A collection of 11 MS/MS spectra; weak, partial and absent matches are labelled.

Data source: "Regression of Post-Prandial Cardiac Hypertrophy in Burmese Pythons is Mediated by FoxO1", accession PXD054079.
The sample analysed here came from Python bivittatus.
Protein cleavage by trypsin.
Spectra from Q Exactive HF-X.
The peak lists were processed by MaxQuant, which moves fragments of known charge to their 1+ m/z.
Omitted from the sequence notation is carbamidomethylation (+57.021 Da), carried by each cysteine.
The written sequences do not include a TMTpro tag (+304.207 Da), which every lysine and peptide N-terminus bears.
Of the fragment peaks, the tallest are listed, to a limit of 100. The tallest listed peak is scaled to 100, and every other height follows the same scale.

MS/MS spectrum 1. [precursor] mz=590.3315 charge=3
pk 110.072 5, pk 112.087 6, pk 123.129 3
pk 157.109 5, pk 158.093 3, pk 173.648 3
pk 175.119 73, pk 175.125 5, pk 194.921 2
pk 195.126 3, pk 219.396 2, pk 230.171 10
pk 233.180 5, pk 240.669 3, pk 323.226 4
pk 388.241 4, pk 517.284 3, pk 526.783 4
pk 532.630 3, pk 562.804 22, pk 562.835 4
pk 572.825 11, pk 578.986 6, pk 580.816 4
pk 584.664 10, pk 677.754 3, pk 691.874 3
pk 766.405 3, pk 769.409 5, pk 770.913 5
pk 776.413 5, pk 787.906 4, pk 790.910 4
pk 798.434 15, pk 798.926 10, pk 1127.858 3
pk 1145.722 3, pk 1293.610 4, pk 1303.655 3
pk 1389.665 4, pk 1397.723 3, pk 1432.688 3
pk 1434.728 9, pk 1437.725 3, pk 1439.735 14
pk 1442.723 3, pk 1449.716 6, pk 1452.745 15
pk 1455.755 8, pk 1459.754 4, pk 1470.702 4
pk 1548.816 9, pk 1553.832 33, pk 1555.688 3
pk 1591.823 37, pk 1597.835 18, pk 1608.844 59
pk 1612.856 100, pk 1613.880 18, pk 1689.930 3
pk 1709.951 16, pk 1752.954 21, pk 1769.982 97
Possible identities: no confident match

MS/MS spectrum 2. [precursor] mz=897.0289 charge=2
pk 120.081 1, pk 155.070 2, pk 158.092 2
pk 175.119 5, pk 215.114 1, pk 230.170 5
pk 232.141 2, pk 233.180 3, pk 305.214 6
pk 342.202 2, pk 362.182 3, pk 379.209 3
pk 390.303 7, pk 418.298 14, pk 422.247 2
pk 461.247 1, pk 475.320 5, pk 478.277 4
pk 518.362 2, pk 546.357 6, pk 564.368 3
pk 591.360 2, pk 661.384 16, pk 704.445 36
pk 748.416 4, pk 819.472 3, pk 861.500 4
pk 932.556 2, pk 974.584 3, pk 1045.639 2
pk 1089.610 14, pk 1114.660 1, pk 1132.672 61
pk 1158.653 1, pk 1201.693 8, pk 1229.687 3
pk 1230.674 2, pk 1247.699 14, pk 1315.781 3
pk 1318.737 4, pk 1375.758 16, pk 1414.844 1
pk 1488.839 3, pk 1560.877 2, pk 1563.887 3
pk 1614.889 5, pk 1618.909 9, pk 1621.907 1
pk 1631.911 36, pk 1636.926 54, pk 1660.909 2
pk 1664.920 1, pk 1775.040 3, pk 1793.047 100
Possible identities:
- LNESLTSHKR, probability 0.75
- other, probability 0.25
Matched peaks: y1 = 175.119 | y5 = 932.556 | y6 = 1045.639 | y7 = 1132.672 | y9 = 1375.758 | b1 = 418.298 | b3 = 661.384 | b4 = 748.416 | b5 = 861.500 | y1-NH3 = 158.092 | y7-H2O = 1114.660 | a1 = 390.303 | prec = 1793.047 | whole tag = 305.214

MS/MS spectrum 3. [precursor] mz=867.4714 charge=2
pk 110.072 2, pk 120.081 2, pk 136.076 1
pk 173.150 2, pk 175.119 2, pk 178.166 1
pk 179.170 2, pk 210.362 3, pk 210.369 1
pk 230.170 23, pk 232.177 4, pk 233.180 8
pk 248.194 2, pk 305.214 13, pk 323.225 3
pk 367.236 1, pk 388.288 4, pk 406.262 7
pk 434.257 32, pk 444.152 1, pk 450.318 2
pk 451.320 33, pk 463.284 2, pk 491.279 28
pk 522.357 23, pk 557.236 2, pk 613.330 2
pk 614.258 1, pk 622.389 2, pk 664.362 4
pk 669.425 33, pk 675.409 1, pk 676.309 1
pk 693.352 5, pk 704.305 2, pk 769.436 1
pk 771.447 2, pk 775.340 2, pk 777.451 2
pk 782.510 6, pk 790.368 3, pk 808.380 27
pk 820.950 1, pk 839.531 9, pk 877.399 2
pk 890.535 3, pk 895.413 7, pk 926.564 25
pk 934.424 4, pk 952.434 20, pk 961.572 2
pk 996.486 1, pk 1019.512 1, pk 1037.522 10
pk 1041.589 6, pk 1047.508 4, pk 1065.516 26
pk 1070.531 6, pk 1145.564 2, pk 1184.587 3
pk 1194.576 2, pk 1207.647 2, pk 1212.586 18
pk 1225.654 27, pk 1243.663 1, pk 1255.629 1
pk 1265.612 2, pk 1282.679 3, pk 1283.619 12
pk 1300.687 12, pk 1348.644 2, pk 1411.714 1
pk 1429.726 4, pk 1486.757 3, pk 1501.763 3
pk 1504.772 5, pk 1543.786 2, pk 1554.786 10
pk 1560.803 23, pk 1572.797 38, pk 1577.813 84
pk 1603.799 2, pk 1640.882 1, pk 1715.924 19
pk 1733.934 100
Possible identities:
- TADAWESFAK, probability 0.40
- other, probability 0.60
Matched peaks: y1 = 451.320 | y2 = 522.357 | y3 = 669.425 | b1 = 406.262 | b7 = 1065.516 | b8 = 1212.586 | b9 = 1283.619 | b7-H2O = 1047.508 | b8-H2O = 1194.576 | b9-H2O = 1265.612 | a7 = 1037.522 | a8 = 1184.587 | a9 = 1255.629 | prec = 1733.934 | imm(F) = 120.081 | whole tag = 305.214

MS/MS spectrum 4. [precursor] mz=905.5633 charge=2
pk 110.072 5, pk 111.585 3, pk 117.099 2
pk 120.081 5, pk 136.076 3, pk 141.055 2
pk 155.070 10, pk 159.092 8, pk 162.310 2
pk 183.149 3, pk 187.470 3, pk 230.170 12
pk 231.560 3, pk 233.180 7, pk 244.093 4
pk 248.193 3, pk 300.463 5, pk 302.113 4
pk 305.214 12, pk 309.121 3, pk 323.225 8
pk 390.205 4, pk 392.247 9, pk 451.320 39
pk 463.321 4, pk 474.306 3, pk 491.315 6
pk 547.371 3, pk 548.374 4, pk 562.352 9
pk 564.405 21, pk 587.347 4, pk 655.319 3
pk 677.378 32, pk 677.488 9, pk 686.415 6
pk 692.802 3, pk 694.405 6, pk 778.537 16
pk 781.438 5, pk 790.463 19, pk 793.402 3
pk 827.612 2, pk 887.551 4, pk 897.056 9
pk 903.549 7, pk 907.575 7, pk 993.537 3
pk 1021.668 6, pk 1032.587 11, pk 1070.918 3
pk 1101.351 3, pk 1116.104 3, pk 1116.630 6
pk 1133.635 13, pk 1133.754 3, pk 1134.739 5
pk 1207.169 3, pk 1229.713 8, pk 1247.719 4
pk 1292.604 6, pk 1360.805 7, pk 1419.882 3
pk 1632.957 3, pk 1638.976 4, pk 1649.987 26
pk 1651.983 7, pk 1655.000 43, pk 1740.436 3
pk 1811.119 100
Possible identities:
- IMQRAQTLLK, probability 0.75
- other, probability 0.25
Matched peaks: y1 = 451.320 | y2 = 564.405 | y3 = 677.488 | y4 = 778.537 | b6 = 1032.587 | b7 = 1133.635 | b8-NH3 = 1229.713 | prec-NH3 2+ = 897.056 | whole tag = 305.214

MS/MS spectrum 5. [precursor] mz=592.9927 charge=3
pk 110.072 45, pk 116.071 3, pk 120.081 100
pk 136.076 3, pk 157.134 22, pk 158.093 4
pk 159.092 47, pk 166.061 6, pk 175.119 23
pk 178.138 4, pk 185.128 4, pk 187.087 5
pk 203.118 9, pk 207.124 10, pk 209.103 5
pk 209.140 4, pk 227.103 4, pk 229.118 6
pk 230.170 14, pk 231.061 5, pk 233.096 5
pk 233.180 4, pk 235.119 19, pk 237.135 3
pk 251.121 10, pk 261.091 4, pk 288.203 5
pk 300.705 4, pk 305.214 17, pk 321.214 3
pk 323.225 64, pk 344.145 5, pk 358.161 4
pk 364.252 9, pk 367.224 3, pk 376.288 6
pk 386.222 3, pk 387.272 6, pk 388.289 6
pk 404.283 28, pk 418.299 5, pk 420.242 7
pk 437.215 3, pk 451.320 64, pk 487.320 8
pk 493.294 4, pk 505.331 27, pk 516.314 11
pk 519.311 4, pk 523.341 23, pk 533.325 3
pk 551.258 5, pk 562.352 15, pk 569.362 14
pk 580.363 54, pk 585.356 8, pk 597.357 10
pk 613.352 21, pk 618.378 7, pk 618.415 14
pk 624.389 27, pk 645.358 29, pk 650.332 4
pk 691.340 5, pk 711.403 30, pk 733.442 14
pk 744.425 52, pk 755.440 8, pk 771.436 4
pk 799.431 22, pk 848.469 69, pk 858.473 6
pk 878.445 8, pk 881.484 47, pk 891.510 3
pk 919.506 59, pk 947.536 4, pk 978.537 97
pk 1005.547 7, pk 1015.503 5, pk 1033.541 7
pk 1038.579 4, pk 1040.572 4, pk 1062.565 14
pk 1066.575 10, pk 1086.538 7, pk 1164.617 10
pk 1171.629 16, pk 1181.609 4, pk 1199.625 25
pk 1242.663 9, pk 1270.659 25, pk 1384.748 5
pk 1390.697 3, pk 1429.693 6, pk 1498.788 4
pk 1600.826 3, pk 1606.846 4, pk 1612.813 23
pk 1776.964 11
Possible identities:
- VTLDDAFMEK, probability 0.99
Matched peaks: y1 = 451.320 | y2 = 580.363 | y3 = 711.403 | y4 = 858.473 | b1 = 404.283 | b2 = 505.331 | b3 = 618.415 | b4 = 733.442 | b5 = 848.469 | b6 = 919.506 | b7 = 1066.575 | y2-H2O = 562.352 | b2-H2O = 487.320 | a1 = 376.288 | a6 = 891.510 | a7 = 1038.579 | prec = 1776.964 | int LDD = 344.145 | imm(F) = 120.081 | whole tag = 305.214

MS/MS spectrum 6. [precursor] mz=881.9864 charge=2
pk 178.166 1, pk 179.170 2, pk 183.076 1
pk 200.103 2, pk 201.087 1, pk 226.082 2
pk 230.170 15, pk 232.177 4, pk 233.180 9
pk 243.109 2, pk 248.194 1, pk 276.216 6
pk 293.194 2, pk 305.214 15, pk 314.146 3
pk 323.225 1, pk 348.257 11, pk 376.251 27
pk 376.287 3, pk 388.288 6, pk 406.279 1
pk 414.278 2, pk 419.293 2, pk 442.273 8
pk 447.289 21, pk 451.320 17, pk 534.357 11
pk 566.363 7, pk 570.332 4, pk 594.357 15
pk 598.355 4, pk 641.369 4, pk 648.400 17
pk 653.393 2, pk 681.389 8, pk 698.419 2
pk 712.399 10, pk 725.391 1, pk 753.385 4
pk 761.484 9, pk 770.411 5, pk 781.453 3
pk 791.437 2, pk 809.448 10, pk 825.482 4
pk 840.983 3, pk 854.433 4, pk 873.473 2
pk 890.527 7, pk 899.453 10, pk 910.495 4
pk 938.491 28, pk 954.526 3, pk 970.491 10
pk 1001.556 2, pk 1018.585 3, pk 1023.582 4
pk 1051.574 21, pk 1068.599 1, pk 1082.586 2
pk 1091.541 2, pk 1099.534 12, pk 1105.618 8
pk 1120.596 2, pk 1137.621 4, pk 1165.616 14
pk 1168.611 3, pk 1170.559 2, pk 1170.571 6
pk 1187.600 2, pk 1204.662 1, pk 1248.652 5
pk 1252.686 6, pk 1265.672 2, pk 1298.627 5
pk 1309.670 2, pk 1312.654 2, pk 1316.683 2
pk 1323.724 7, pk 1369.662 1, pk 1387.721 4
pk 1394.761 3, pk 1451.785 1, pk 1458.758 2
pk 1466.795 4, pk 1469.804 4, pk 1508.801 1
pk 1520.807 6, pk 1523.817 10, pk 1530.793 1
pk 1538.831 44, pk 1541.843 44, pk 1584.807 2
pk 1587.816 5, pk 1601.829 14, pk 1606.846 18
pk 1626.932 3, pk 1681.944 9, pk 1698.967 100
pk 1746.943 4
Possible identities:
- AAFSQEINM[Oxidation]K, probability 0.99
Matched peaks: y1 = 451.320 | y2 = 598.355 | y3 = 712.399 | y4 = 825.482 | y5 = 954.526 | y6 = 1082.586 | y8 = 1316.683 | y9 = 1387.721 | b1 = 376.251 | b2 = 447.289 | b3 = 594.357 | b4 = 681.389 | b5 = 809.448 | b6 = 938.491 | b7 = 1051.574 | b8 = 1165.616 | b9 = 1312.654 | y2-CH4SO = 534.357 | y3-CH4SO = 648.400 | y4-CH4SO = 761.484 | y5-CH4SO = 890.527 | y6-CH4SO = 1018.585 | y7-CH4SO = 1105.618 | y8-CH4SO = 1252.686 | y9-CH4SO = 1323.724 | b5-H2O = 791.437 | b9-CH4SO = 1248.652 | a1 = 348.257 | a2 = 419.293 | a3 = 566.363 | a4 = 653.393 | a5 = 781.453 | a6 = 910.495 | a7 = 1023.582 | a8 = 1137.621 | prec-NH3 2+ = 873.473 | whole tag = 305.214

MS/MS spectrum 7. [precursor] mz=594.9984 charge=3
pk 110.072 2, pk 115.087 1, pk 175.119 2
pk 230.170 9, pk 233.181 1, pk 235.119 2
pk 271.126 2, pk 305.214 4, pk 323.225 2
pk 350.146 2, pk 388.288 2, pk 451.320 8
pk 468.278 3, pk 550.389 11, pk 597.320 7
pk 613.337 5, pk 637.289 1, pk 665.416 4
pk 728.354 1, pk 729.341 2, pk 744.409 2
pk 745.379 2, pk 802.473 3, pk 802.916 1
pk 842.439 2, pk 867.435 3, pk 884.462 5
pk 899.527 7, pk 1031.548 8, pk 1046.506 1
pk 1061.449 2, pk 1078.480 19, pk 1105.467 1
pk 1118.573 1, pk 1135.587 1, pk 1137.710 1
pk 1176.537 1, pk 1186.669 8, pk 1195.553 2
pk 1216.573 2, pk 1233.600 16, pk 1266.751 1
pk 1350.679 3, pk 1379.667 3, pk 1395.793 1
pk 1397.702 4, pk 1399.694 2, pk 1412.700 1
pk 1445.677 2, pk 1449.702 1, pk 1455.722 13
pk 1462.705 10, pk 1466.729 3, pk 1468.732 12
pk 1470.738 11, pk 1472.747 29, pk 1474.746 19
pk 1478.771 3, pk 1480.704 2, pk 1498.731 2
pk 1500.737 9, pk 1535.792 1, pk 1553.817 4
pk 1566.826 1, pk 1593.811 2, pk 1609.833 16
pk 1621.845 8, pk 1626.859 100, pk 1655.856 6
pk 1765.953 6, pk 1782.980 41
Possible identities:
- YEMRPHDVK, probability 0.99
Matched peaks: y1 = 451.320 | y2 = 550.389 | y3 = 665.416 | y4 = 802.473 | y5 = 899.527 | y7 = 1186.669 | b1 = 468.278 | b2 = 597.320 | b3 = 728.354 | b4 = 884.462 | b6 = 1118.573 | b7 = 1233.600 | b4-NH3 = 867.435 | b7-NH3 = 1216.573 | prec = 1782.980 | imm(H) = 110.072 | whole tag = 305.214

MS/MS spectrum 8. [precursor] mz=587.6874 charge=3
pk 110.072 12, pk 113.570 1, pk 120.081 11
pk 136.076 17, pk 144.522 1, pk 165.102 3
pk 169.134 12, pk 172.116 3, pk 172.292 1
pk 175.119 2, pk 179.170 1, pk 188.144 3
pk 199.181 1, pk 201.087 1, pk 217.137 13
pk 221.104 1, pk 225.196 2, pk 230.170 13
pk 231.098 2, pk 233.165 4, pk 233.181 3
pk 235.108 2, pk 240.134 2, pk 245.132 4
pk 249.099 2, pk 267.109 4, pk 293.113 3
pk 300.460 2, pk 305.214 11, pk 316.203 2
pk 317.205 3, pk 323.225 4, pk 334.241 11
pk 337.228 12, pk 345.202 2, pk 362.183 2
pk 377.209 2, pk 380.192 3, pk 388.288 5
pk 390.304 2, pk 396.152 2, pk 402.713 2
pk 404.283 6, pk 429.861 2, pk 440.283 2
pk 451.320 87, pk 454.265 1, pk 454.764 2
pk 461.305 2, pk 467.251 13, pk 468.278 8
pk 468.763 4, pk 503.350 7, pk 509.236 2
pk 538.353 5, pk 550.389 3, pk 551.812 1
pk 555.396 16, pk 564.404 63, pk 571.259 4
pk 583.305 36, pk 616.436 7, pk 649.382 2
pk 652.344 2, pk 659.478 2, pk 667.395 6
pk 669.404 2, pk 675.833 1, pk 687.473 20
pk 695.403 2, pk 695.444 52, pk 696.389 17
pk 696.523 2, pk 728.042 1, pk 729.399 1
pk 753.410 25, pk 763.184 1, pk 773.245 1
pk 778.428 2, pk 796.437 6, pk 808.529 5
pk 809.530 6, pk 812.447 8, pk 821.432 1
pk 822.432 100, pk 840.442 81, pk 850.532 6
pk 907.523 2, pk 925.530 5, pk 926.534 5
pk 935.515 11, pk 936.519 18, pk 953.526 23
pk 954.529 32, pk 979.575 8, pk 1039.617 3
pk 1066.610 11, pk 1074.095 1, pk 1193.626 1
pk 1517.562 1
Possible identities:
- YDLGSLIMLK, probability 0.99
Matched peaks: y1 = 451.320 | y2 = 564.404 | y3 = 695.444 | y4 = 808.529 | y5 2+ = 461.305 | b1 = 468.278 | b2 = 583.305 | b3 = 696.389 | b4 = 753.410 | b5 = 840.442 | b6 = 953.526 | b7 = 1066.610 | b5-H2O = 822.432 | b6-H2O = 935.515 | a1 = 440.283 | a5 = 812.447 | a6 = 925.530 | int IM-CO = 217.137 | int IM = 245.132 | imm(Y) = 136.076 | whole tag = 305.214 | y4 13C = 809.530 | a6 13C = 926.534

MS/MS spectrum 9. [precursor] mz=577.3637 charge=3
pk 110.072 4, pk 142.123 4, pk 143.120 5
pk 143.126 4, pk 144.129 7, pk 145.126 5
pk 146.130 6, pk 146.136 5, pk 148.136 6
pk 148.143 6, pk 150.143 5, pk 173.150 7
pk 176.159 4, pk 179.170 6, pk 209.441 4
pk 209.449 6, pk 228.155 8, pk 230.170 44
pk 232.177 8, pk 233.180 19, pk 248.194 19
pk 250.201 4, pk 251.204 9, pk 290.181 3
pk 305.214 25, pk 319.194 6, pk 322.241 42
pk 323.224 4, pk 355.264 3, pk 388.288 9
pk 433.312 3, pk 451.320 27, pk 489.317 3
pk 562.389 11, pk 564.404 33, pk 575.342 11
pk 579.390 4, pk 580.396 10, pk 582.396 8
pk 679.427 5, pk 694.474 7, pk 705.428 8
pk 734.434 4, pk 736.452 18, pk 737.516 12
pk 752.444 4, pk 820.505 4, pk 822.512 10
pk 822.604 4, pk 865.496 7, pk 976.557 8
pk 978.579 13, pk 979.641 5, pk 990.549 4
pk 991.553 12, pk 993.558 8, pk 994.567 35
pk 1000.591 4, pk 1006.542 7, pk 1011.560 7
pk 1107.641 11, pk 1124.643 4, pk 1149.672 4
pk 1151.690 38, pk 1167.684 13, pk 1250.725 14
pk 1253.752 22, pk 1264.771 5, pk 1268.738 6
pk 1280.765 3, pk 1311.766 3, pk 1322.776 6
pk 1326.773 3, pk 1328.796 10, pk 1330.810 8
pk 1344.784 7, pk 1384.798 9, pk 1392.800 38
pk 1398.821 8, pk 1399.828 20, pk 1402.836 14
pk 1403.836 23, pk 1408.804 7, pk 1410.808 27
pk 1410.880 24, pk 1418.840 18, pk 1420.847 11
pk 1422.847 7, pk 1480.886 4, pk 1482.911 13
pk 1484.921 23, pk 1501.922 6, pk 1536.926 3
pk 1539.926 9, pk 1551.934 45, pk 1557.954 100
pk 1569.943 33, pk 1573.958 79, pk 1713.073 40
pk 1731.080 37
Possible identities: unidentified

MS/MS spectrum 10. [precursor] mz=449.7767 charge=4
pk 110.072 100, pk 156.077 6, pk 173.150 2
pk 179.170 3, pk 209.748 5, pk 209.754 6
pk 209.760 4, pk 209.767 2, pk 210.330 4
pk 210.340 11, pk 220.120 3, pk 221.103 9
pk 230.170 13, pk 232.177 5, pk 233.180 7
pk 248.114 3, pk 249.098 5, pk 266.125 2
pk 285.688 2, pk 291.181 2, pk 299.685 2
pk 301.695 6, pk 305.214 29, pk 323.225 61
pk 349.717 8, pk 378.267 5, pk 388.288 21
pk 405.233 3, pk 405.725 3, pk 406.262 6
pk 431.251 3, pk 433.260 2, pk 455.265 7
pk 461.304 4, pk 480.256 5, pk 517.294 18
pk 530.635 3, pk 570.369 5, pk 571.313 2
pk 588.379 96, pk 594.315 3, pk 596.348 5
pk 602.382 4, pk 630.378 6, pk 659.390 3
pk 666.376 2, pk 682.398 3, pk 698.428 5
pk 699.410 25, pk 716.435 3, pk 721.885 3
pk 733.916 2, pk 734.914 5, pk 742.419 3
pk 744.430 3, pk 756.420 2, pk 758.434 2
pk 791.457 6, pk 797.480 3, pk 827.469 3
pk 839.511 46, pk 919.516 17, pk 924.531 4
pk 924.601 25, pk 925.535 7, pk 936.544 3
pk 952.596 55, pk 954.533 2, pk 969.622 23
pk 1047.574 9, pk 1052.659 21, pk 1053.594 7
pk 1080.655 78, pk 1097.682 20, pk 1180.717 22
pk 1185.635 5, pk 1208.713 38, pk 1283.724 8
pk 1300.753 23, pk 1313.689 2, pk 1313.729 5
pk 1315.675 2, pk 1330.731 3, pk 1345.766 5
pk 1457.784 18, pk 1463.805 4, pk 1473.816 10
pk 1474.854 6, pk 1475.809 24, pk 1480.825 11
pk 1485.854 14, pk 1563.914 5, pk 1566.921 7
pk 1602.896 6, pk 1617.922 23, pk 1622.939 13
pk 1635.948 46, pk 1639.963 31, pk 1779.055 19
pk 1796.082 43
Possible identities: unidentified

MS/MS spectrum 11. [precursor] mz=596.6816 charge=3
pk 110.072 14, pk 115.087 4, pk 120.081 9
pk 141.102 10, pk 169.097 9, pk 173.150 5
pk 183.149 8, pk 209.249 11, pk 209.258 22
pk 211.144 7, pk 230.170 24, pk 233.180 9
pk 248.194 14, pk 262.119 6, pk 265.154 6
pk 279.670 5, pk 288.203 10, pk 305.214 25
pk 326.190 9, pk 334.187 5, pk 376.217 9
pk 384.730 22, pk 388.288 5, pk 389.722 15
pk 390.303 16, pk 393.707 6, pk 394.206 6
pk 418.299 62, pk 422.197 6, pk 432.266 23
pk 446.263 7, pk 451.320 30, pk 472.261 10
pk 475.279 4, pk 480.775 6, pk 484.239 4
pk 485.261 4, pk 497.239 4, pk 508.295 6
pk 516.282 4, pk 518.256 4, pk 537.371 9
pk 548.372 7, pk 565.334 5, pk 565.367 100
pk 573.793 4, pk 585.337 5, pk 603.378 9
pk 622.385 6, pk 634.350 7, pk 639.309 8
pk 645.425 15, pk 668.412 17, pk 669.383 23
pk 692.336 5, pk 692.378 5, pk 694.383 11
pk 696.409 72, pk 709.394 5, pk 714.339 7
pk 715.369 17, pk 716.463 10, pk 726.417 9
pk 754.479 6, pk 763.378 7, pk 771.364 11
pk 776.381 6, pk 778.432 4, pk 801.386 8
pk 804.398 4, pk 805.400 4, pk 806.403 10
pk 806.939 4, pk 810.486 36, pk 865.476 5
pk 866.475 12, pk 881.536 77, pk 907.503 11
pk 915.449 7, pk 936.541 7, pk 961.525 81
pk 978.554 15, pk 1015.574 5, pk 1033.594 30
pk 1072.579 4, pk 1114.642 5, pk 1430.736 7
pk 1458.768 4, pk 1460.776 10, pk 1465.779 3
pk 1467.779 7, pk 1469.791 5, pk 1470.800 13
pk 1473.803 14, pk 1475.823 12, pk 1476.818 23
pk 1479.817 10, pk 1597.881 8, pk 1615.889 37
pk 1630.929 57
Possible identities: unidentified